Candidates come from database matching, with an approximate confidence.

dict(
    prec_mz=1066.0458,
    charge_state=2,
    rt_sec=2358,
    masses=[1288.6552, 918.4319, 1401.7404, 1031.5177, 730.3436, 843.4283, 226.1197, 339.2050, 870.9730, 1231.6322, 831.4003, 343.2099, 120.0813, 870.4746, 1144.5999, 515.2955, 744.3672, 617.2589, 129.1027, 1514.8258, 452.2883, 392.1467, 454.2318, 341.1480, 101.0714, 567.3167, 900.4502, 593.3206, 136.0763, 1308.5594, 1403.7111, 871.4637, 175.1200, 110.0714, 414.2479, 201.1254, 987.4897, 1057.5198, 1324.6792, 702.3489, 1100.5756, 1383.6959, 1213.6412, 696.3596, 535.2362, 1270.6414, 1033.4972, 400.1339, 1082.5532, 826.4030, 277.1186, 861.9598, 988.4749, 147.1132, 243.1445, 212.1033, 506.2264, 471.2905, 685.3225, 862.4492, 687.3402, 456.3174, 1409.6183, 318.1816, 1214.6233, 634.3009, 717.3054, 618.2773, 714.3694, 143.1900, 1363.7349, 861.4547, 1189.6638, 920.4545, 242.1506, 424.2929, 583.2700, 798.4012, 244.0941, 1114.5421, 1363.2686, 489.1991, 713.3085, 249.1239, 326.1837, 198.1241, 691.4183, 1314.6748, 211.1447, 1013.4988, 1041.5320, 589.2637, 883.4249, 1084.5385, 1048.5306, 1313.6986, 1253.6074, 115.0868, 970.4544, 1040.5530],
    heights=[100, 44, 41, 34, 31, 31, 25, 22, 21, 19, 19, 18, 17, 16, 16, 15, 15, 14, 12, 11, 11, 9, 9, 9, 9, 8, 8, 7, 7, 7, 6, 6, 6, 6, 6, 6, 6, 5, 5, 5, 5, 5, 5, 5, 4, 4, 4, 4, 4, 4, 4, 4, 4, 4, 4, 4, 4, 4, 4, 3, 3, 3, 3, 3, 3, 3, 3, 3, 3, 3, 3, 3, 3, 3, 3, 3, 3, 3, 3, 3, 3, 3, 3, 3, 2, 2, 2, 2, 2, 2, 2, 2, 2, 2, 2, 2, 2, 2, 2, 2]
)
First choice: FEDPQLLGSLLSSGGDTAPAR
P(correct): 0.99
Precursor error: +8.3 ppm | Backbone bonds with an ion: 17 of 20 | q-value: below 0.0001 | Residues the ladder does not order: F1-E2, G15-D16, P19-A20
Explained peaks: 101.0714 imm Q | 120.0813 imm F | 175.1200 y1 | 198.1241 internal PQ-CO | 201.1254 internal SL | 226.1197 internal PQ | 242.1506 internal QL | 249.1239 a2 | 277.1186 b2 | 326.1837 y3-NH3 | 339.2050 internal PQL | 341.1480 internal DPQ | 343.2099 y3 | 392.1467 b3 | 414.2479 y4 | 452.2883 internal PQLL | 454.2318 internal DPQL | 489.1991 b4 | 515.2955 y5 | 589.2637 a5 | 617.2589 b5 | 687.3402 y7 | 702.3489 a6 | 730.3436 b6 | 744.3672 y8 | 826.4030 b7-NH3 | 831.4003 y9 | 843.4283 b7 | 861.9598 y18-NH3++ | 870.4746 y18++ | 870.9730 y18++ iso1 | 883.4249 b8-NH3 | 900.4502 b8 | 918.4319 y10 | 970.4544 b9-NH3 | 987.4897 b9 | 1013.4988 y11-H2O | 1031.5177 y11 | 1057.5198 parent-NH3++ | 1082.5532 b10-H2O | 1100.5756 b10 | 1144.5999 y12 | 1213.6412 b11 | 1231.6322 y13 | 1270.6414 y14-H2O | 1288.6552 y14 | 1401.7404 y15 | 1514.8258 y16

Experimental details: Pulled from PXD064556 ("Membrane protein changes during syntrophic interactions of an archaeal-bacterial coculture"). Organisms in this study: Nitratidesulfovibrio vulgaris str. Hildenborough and Methanococcus maripaludis S2. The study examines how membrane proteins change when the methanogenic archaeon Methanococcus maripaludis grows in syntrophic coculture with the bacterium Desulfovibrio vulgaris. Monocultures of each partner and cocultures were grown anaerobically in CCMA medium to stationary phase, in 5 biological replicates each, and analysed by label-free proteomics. The sample: material: whole cells; medium: CCMA medium, anaerobic, 37 °C; time: stationary phase. Proteins were digested with trypsin. The fragmentation method was HCD, and the measurements were made on Orbitrap Exploris 480.